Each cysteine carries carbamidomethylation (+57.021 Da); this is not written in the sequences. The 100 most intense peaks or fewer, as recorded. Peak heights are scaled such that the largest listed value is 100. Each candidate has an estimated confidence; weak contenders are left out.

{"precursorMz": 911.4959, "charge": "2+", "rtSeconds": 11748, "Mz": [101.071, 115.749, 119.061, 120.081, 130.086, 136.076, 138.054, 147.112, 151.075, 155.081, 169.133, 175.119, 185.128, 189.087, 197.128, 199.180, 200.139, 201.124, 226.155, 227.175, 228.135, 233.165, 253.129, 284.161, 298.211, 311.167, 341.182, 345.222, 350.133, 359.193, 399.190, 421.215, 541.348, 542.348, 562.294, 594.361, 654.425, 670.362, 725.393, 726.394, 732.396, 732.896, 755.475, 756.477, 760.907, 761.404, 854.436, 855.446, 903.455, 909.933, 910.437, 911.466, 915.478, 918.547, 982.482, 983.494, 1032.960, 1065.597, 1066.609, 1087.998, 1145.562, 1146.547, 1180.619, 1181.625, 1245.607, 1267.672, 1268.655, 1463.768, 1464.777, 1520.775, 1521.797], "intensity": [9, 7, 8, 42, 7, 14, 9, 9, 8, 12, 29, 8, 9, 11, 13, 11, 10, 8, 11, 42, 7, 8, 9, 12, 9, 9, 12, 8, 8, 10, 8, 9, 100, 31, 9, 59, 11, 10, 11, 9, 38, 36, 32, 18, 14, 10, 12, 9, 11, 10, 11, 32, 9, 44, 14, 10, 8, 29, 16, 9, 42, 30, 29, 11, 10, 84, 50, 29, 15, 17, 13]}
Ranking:
#1 TSLGPVSDFYTLPVGIR: near certain
Modified residues: none; Elemental formula: C84H132N20O25; Calculated monoisotopic mass: 1820.9672 Da; Cleavages seen: 12 of 16; From protein: Beta-glucuronidase (GUSB, P08236); Protein positions: 311-327
Assigned peaks: 120.081 Imm-F; 136.076 Imm-Y; 155.081 internal-GP; 169.133 internal-PV-CO; 175.119 y1; 189.087 b2; 197.128 internal-PV; 201.124 internal-SL; 284.161 b3-H2O; 341.182 b4-H2O; 345.222 y3; 350.133 internal-SDF; 359.193 b4; 541.348 y5; 542.348 y5 13C; 654.425 y6; 732.396 y13++; 732.896 y13++ 13C; 755.475 y7; 756.477 y7 13C; 760.907 y14++; 761.404 y14++ 13C; 918.547 y8; 1065.597 y9; 1066.609 y9 13C; 1180.619 y10; 1181.625 y10 13C; 1267.672 y11; 1463.768 y13; 1464.777 y13 13C

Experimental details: The sample originates from Homo sapiens. Dissociation method: HCD.